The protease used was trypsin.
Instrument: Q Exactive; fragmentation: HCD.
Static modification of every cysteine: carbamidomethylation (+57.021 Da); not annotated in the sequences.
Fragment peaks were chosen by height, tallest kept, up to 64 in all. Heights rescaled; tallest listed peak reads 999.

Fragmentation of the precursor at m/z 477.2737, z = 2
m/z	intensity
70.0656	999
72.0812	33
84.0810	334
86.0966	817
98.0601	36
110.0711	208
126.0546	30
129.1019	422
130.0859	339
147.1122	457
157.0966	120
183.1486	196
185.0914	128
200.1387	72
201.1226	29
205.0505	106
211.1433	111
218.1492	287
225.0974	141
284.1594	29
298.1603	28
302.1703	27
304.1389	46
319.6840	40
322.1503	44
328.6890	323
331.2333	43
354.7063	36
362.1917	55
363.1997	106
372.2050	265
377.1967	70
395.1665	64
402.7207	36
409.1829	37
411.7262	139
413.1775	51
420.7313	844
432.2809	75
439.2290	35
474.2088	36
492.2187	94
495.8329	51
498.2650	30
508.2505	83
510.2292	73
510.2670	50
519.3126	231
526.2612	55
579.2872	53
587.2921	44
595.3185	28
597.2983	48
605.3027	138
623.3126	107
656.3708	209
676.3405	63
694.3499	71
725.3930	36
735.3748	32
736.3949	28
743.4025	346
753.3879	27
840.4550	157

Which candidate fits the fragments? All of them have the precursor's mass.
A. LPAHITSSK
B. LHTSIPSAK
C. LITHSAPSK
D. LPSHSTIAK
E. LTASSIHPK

Option D.

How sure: very high, 99%
Fragment assignments: 70.0656 P immonium | 420.7313 y_8++ | 86.0966 L/I immonium | 147.1122 y_1+ | 129.1019 y_1-H2O+ | 743.4025 y_7+ | 130.0859 y_1-NH3+ | 84.0810 K-NH3 immonium | 328.6890 y_6++ | 218.1492 y_2+ | 372.2050 y_7++ | 519.3126 y_5+ | 656.3708 y_6+ | 110.0711 H immonium | 183.1486 a_2+ | 840.4550 y_8+ | 225.0974 internal-SH | 411.7262 y_8-H2O++ | 605.3027 b_6-H2O+ | 185.0914 internal-PS | 157.0966 internal-PS-CO | 211.1433 b_2+ | 623.3126 b_6+ | 363.1997 y_7-H2O++ | 432.2809 y_4+ | 510.2292 internal-PSHST | 200.1387 y_2-H2O+ | 413.1775 internal-SHST | 304.1389 internal-PSH-H2O | 322.1503 internal-PSH | 331.2333 y_3+ | 319.6840 y_6-H2O++ | 409.1829 internal-PSHS | 725.3930 y_7-H2O+ | 439.2290 internal-HSTI | 284.1594 internal-STI-H2O | 201.1226 y_2-NH3+ | 595.3185 a_6+ | 736.3949 b_7+ | 302.1703 internal-STI